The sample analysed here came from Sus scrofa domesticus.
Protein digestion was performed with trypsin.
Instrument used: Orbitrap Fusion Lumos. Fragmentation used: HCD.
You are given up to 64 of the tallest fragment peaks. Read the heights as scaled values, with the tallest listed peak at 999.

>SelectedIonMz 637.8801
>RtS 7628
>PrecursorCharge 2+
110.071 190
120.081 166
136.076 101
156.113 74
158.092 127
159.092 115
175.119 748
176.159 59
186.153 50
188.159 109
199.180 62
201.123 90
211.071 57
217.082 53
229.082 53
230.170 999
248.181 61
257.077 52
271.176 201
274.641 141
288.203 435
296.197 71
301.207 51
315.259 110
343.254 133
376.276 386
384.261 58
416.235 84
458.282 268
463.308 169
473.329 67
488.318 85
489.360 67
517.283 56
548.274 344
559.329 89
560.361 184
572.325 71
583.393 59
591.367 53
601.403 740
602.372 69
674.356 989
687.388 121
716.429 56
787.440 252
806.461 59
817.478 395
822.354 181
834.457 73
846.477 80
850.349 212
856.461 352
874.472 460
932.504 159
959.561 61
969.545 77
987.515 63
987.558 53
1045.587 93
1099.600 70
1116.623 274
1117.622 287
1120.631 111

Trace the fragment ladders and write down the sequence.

In neutral form, the 2+ precursor at m/z 637.8801 has a mass of 1273.746 Da.

From the C-terminus, the y series, with water plus one proton (19.018) as its origin:
y1 175.119: +156.101 = R
y2 288.203: +113.084 = L/I
y4 488.318: +200.115 = possibly L/I + S, or T + V (order not shown)
y5 601.403: +113.085 = L/I
y6 716.429: +115.026 = D
y7 817.478: +101.049 = T
y8 932.504: +115.026 = D
Delta (MH+ - last y): 342.25 = L/I with the terminal +229.16

From the N-terminus, the b series, with one proton (1.007) as its origin:
b1 343.254: +342.247 = L/I with the terminal +229.16
b2 458.282: +115.028 = D
b3 559.329: +101.047 = T
b4 674.356: +115.027 = D
b5 787.440: +113.084 = L/I
b6 874.472: +87.032 = S
b7 987.558: +113.086 = L/I
MH+ less water exceeds the last b ion by 269.18, corresponding to possibly L/I + R (order not shown)

Matched peptide: (+229.16)-LDTDISLIR. Calculated mass: 1273.744 Da. Telling L from I takes more than these masses.

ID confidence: high, 99%
What each peak is:
| m/z | ion |
|---|---|
| 175.119 | y_1 |
| 288.203 | y_2 |
| 488.318 | y_4 |
| 601.403 | y_5 |
| 301.207 | y_5^2 |
| 716.429 | y_6 |
| 817.478 | y_7 |
| 932.504 | y_8 |
| 343.254 | b_1 |
| 458.282 | b_2 |
| 559.329 | b_3 |
| 674.356 | b_4 |
| 787.440 | b_5 |
| 874.472 | b_6 |
| 987.558 | b_7 |
| 158.092 | y_1-NH3 |
| 271.176 | y_2-NH3 |
| 384.261 | y_3-NH3 |
| 583.393 | y_5-H2O |
| 856.461 | b_6-H2O |
| 969.545 | b_7-H2O |
| 315.259 | a_1 |
| 846.477 | a_6 |
| 959.561 | a_7 |
| 201.123 | int(IS) |
| 217.082 | int(DT) |
| 230.170 | cleaved tag |